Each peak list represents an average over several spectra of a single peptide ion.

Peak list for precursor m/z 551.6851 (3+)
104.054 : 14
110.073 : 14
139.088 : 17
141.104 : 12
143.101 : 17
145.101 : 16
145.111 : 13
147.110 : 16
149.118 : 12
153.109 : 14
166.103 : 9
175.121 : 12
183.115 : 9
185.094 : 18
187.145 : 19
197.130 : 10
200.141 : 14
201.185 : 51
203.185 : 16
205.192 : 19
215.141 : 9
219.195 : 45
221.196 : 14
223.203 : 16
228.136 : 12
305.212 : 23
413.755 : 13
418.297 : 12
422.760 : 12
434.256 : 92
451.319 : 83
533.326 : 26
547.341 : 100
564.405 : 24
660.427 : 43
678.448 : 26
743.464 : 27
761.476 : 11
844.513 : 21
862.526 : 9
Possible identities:
1) (+304.21)-ELLTTLNLK(+304.21) - confident, 99%
Mods: an iTRAQ 8-plex tag on the N-terminus and an iTRAQ 8-plex tag on K9 | Elemental formula: C61[13C]14H133N17[15N]2O21 | Matched intensity: 56% | Protein: Sigma factor-binding protein Crl (crl, P24251) | Residues: 109-117 | Protein's organism: Escherichia coli | Order taken from the database: none
Peak identities:
104.054 : 14 = ?
110.073 : 14 = ?
139.088 : 17 = ?
141.104 : 12 = ?
143.101 : 17 = ?
145.101 : 16 = ?
145.111 : 13 = ?
147.110 : 16 = ?
149.118 : 12 = ?
153.109 : 14 = ?
166.103 : 9 = ?
175.121 : 12 = ?
183.115 : 9 = ?
185.094 : 18 = ?
187.145 : 19 = LT-CO internal
197.130 : 10 = LT-H2O internal
200.141 : 14 = LN-CO internal
201.185 : 51 = ?
203.185 : 16 = ?
205.192 : 19 = ?
215.141 : 9 = LT internal
219.195 : 45 = ?
221.196 : 14 = ?
223.203 : 16 = ?
228.136 : 12 = LN internal
305.212 : 23 = whole tag
413.755 : 13 = ?
418.297 : 12 = ?
422.760 : 12 = ?
434.256 : 92 = b(1)
451.319 : 83 = y(1)
533.326 : 26 = ?
547.341 : 100 = b(2)
564.405 : 24 = y(2)
660.427 : 43 = b(3)
678.448 : 26 = y(3)
743.464 : 27 = b(4)-H2O
761.476 : 11 = b(4)
844.513 : 21 = b(5)-H2O
862.526 : 9 = b(5)

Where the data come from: Sample species: Escherichia coli. Fragment ions were generated by HCD.